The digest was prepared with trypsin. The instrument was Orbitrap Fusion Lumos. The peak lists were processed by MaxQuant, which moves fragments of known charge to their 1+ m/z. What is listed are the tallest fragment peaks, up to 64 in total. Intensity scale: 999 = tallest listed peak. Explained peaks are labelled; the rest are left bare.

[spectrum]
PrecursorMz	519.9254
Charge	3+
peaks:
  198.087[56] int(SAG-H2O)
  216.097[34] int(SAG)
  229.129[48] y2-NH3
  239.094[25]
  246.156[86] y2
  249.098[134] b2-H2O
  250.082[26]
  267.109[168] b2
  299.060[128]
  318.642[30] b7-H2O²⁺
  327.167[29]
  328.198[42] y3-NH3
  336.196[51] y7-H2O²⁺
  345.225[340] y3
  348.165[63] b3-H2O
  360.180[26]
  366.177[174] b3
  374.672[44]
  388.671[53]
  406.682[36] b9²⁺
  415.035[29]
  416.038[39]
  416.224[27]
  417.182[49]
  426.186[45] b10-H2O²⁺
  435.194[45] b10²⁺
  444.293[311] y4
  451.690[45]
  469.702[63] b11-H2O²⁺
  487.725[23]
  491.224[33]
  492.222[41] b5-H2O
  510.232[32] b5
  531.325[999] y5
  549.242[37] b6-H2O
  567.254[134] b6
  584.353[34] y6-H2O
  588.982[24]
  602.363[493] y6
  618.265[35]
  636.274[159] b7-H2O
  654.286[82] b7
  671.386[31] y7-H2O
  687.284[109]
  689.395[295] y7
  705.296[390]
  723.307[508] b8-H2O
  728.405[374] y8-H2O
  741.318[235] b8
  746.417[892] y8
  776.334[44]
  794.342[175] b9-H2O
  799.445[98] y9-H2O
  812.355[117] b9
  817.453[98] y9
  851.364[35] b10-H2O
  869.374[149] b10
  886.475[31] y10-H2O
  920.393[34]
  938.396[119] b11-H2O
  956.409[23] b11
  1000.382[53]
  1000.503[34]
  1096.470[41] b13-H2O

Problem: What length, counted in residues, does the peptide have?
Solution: Length: 17 residues.

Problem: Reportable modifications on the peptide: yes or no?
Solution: No, nothing to report.

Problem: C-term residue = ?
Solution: R, arginine.

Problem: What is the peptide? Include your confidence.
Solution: EHVSGGSSAGSASVVAR
Reliability: 0.99

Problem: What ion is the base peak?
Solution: The peak at m/z 531.325 is assigned to y5, which represents the last 5 residues (SVVAR), charge 1+.

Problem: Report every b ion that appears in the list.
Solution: b2, b3, b5, b6, b7, b8, b9, b10 and b11.

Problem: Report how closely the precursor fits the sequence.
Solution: By calculation the m/z is 519.9254, which means an error of 0.0 ppm.